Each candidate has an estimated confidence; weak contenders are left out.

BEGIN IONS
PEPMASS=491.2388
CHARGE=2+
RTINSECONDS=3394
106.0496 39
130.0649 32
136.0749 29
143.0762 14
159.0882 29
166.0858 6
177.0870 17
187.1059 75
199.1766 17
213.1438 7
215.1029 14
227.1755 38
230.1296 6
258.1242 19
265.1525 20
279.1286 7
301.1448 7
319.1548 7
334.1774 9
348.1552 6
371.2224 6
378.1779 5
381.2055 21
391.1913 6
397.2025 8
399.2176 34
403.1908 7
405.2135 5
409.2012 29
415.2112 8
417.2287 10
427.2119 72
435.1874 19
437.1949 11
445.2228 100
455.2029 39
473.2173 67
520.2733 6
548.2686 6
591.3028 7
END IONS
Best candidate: DVYGIAWAS
Certainty: likely
Neutral mass: 980.463 Da
Identified fragments: 106.05 = y_1, 136.07 = imm. Y, 177.09 = y_2, 187.11 = a_2, 215.10 = b_2, 334.18 = int. YGI, 405.21 = int. YGIA, 435.19 = b_4, 520.27 = a_5, 548.27 = b_5

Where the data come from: The protease used was trypsin.